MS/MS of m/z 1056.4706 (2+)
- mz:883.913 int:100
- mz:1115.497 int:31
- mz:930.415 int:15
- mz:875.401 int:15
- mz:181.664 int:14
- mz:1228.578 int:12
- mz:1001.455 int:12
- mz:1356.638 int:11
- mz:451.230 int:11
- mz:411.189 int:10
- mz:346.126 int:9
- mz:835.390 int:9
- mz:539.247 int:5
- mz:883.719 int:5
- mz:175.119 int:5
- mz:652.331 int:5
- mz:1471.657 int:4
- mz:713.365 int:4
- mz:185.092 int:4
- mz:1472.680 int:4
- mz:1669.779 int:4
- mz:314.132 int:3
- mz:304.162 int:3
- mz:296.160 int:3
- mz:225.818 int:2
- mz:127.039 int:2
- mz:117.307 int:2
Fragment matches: y1 175.12, internal PPT 296.16, y2 304.16, b3 346.13, internal DPPT 411.19, y3 451.23, internal PPTDQ 539.25, internal PPTDQI 652.33, y5 713.37, y14^2 835.39, y15-NH3^2 875.40, y15^2 883.91, y7 930.42, y8 1001.46, y9 1115.50, y10 1228.58, y11 1356.64, y12 1471.66, y14 1669.78
Possible identities: {"TEDPPTDQINAGC(+57.02)YVFER": "99%"}
Chemical formula: C90H134N24O33S
Calculated monoisotopic mass: 2110.9266 Da
Precursor error: +0.0 ppm
Matched intensity: 88%
Backbone bonds with an ion: 12 of 17

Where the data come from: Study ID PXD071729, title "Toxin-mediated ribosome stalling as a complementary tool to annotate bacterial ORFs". This sample is of Mycobacterium tuberculosis H37Rv origin. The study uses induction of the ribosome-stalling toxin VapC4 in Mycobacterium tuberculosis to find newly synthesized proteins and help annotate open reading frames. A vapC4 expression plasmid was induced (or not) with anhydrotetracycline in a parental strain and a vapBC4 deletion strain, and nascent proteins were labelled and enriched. Proteolytic enzyme: trypsin. Measurements were performed with Orbitrap Eclipse as the instrument.